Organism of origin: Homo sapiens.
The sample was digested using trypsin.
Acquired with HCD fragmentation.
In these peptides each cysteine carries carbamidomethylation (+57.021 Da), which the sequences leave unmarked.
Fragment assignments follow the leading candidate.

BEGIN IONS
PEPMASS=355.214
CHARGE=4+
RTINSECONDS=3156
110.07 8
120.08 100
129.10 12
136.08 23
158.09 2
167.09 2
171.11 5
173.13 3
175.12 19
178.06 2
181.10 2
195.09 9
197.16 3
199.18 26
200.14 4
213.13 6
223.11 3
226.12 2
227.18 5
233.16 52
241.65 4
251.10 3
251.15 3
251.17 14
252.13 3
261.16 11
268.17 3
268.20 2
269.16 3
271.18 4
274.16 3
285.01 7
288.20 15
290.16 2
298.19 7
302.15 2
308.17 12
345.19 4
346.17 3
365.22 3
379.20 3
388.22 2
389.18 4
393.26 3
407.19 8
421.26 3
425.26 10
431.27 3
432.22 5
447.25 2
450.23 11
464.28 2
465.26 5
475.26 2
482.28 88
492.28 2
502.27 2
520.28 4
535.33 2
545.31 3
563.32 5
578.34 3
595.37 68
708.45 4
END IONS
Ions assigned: y1 = 175.12, y2 = 288.20, y3 = 425.26, y3^2 = 213.13, y4 = 482.28, y4^2 = 241.65, y5 = 595.37, y5^2 = 298.19, y6 = 708.45, b2 = 200.14, b4 = 450.23, b5 = 563.32, y1-NH3 = 158.09, y2-NH3 = 271.18, y4-NH3 = 465.26, y5-NH3 = 578.34, b3-H2O = 345.19, b3-NH3 = 346.17, b4-H2O = 432.22, b5-H2O = 545.31, int GH-CO = 167.09, int LG = 171.11, int GH = 195.09, int IL-CO = 199.18, int YS-CO = 223.11, int IL = 227.18, int LF-CO = 233.16, int YS = 251.10, int HL = 251.15, int LF = 261.16, int LGH = 308.17, int KYS = 379.20, int ILGH = 421.26, int FILG = 431.27, int KYSL = 492.28, H immonium = 110.07, F immonium = 120.08, Y immonium = 136.08
Best hit: AKYSLFILGHLR
Reliability: secure
Modified residues: none; Monoisotopic mass: 1416.8242 Da; Matched intensity: 85%; Bonds covered: 9 of 11; Protein match: Probable helicase senataxin (SETX, Q7Z333); Neutral mass: 1416.827 Da; Stretches of unproven order: A1-K2, Y3-S4